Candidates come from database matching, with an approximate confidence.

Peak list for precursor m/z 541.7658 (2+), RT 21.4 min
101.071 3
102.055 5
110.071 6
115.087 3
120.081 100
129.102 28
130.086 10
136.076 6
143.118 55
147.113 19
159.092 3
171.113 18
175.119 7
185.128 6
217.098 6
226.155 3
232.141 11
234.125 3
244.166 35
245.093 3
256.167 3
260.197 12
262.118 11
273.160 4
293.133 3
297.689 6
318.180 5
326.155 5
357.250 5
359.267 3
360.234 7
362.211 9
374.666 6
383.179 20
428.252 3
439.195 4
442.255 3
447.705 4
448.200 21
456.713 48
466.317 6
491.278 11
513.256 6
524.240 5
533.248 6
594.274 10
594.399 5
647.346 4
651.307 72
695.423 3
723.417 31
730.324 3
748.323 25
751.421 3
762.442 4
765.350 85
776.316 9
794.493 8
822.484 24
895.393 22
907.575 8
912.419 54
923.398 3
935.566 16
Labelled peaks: y1 +R (175.12); y2 +G (232.14); y3 +K (360.23); y4 +M (491.28); y6 +GC (651.31); y6^2 (326.16); y7 +N (765.35); y7^2 (383.18); y8 +F (912.42); y8^2 (456.71); y9^2 +L (513.26); b2 +GL (171.11); b3 +F (318.18); y7-NH3 (748.32); y7-NH3^2 (374.67); y8-NH3 (895.39); y8-NH3^2 (448.20); a2 (143.12); precursor-NH3^2 (533.25); int FN-CO (234.13); int FN (262.12); immonium F (120.08)
Sequence: GLFNGCMKGR [99%]
Molecular formula: C45H75N15O12S2
Theoretical neutral mass: 1081.5161 Da
Error: +0.9 ppm
Share of listed intensity explained: 64%
Organism: Akkermansia muciniphila
Measured neutral mass: 1081.517 Da
Stretches of unproven order: G5-C6
Another precursor seems to contribute: RLPVQEVLK, 2+, precursor 541.34. Ions: y1 (147.11); y2 (260.20); y3 (359.27); b4 (466.32); b6 (723.42); b7 (822.48); b8 (935.57)

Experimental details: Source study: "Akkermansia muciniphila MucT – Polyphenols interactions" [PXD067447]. Organism: Akkermansia muciniphila ATCC BAA-835. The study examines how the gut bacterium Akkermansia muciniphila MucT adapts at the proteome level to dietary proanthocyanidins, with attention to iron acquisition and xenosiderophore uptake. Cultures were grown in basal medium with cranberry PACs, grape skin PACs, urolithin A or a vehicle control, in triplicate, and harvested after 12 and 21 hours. Conditions of this sample: strain: MucT (ATCC BAA-835); material: cells; medium: basal medium; treatment: vehicle control; time: 12 h. Protease for the digest: trypsin. MS/MS on Orbitrap Exploris 480, fragmentation by HCD.